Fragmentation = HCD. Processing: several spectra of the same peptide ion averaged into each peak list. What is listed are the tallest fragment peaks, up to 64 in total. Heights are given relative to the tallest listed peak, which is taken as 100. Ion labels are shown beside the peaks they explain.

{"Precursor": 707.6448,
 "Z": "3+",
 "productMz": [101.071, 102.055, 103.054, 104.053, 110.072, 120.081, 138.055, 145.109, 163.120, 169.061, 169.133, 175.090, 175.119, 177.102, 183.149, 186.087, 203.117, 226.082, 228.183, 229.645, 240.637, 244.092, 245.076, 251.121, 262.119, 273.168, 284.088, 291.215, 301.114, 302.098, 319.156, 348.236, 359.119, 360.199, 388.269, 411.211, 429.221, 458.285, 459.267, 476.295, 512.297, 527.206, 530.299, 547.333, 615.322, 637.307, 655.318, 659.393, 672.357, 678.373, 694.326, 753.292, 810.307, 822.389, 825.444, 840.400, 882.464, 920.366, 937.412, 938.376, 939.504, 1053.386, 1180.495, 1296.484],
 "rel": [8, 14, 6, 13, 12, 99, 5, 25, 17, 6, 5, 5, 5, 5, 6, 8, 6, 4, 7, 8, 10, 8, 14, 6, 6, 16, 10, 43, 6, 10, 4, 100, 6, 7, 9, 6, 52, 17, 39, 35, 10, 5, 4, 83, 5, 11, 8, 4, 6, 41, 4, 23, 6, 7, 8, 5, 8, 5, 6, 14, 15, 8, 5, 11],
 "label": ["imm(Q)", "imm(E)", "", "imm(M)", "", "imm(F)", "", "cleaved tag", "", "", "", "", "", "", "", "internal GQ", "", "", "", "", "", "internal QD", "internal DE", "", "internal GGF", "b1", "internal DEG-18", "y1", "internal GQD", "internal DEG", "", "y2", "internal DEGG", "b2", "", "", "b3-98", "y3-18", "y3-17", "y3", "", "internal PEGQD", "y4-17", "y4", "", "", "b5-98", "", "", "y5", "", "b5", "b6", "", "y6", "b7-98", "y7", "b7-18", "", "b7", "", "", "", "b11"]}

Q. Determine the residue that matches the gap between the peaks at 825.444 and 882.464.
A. Delta = 57.020; match: glycine (G) (residue mass 57.021).

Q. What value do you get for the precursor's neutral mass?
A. 2119.913 Da, from (m/z − 1.00728) × 3.

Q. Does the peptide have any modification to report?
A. Yes, this peptide has an iTRAQ 4-plex tag on the N-terminus, phosphorylation on S3 and an iTRAQ 4-plex tag on K17.

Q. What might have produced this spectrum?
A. [iTRAQ4plex]-QSS[Phospho]PEGQDEGGFMAQGK[iTRAQ4plex]
Estimated confidence: fairly confident
Also possible: none found